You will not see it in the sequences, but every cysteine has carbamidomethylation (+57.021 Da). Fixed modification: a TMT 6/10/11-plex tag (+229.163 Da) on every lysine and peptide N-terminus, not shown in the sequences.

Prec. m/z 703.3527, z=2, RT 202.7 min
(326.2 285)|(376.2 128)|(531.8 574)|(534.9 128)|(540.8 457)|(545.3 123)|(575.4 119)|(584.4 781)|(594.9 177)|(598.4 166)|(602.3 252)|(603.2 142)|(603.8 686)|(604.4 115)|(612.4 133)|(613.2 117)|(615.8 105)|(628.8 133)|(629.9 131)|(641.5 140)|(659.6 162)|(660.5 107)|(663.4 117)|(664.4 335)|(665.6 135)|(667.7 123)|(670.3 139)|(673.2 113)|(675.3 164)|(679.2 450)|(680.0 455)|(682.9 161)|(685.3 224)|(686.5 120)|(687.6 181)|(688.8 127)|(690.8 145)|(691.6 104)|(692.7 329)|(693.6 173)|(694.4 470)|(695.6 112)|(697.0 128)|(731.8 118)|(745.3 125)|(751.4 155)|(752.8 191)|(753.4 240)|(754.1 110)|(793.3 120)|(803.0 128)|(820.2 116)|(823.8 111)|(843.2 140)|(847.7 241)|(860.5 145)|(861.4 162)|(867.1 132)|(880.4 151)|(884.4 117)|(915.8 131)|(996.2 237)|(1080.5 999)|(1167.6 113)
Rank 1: FSIDTSSISGY
Confidence in the match: 0.95
Close rivals: nothing close
Monoisotopic mass: 1404.6976 Da
Error: -4.8 ppm
Intensity explained: 22%
Cleavages seen: 5 of 10
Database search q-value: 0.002
Observed mass: 1404.691 Da
Residues whose order the peaks leave open: F1-D4, S7-I8, G10-Y11
Assigned peaks: 326.2 is y3, 692.7 is b4, 793.3 is b5, 880.4 is b6, 1080.5 is b8, 1167.6 is b9, 664.4 is a4, 694.4 is precursor-18(2+), 693.6 is b4 iso1

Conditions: Sample from Rattus norvegicus. Digestion was done with trypsin. Acquisition: CID on Orbitrap Fusion Lumos. Expect fragment mass errors of up to 0.5 m/z.